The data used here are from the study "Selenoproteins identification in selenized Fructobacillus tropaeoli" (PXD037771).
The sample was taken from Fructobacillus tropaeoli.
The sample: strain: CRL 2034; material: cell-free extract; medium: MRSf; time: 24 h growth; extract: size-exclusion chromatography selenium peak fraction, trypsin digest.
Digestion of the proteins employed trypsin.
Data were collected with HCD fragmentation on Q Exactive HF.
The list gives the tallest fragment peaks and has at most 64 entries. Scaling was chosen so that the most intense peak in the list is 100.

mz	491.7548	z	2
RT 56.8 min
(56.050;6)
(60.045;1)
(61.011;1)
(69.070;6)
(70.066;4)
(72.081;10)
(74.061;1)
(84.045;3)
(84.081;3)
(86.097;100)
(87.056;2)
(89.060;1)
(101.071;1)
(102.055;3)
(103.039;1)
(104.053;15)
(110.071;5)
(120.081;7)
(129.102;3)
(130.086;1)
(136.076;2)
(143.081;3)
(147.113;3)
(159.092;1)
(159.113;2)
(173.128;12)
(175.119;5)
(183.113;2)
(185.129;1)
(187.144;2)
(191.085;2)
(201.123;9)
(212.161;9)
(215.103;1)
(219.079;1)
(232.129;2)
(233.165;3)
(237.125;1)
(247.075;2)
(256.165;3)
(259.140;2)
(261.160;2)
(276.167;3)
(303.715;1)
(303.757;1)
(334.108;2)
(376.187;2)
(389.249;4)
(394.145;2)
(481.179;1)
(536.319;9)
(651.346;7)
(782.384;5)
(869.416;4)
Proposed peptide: ISMDFITR
How sure: high
Elemental formula: C43H71N11O13S
Theoretical neutral mass: 981.4954 Da
Cleavages seen: 7 of 7
Fragment annotation: imm(S) = 60.045; imm(T) = 74.061; imm(L/I) = 86.097; imm(M) = 104.053; imm(F) = 120.081; a_2 = 173.128; y_1 = 175.119; b_2-H2O = 183.113; int. SM-CO = 191.085; b_2 = 201.123; int. SM = 219.079; int. FI-CO = 233.165; int. MD = 247.075; y_2-NH3 = 259.140; int. FI = 261.160; y_2 = 276.167; int. SMD = 334.108; int. DFI = 376.187; y_3 = 389.249; int. MDF = 394.145; int. SMDF = 481.179; y_4 = 536.319; y_5 = 651.346; y_6 = 782.384; y_7 = 869.416